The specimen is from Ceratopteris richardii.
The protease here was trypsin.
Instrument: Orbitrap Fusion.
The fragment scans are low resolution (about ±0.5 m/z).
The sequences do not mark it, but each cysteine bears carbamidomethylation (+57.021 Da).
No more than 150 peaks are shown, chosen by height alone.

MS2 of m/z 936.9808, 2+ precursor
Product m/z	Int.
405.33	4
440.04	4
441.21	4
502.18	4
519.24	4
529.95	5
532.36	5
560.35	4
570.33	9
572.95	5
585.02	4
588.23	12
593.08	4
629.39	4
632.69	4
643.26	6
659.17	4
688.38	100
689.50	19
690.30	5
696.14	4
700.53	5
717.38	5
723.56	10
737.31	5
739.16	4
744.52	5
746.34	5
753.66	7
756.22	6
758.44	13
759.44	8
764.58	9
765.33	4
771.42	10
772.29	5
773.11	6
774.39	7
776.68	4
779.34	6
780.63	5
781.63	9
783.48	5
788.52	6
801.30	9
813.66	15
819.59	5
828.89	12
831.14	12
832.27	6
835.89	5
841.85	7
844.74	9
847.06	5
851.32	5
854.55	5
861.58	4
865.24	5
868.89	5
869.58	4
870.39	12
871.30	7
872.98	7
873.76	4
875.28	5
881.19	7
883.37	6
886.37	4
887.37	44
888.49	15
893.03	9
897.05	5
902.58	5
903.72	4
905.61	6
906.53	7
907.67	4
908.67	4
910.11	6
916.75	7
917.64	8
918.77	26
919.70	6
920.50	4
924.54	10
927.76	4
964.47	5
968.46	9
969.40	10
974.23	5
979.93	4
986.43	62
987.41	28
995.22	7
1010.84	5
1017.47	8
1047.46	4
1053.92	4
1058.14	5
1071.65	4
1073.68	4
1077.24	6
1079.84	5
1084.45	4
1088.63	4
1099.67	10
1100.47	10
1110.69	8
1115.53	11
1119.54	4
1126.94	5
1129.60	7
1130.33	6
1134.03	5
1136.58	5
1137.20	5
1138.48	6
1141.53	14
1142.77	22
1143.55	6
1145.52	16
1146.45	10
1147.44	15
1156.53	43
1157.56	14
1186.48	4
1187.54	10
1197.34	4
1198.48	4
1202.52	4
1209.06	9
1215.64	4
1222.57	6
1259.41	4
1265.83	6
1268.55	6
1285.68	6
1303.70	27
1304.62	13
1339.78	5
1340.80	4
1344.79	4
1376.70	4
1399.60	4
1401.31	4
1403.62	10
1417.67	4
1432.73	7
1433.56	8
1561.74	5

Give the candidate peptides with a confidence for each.
- VVNQEFGIVEGLMTTVH (prob. 0.99)

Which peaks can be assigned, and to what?
986.43 (y9+); 887.37 (y8+ or b8+); 1156.53 (y11+); 987.41 (y9+ M+1); 1303.70 (y12+); 1157.56 (y11+ M+1); 758.44 (y7+); 1304.62 (y12+ M+1); 828.89 (y15-H2O++); 870.39 (b8-NH3+); 588.23 (y5+); 1115.53 (b10+); 969.40 (b9-NH3+); 1099.67 (y10+); 570.33 (b5+); 968.46 (b9-H2O+ or y9-H2O+); 1433.56 (y13+ M+1); 759.44 (y7+ M+1); 871.30 (b8-NH3+ M+1); 1432.73 (y13+); 774.39 (b7+); 756.22 (b7-H2O+); 717.38 (b6+); 746.34 (a7+); 1399.60 (b13-NH3+)

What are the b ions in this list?
b5, b6, b7 and b10.

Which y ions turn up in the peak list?
y5, y7, y9, y10, y11, y12 and y13.

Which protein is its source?
Glyceraldehyde-3-phosphate dehydrogenase (KP509_13G026600, A0A8T2TGG8), residues 257 to 273.

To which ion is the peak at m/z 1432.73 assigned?
At m/z 1432.73 the ion is y13+, which denotes the last 13 residues (EFGIVEGLMTTVH), charge 1+.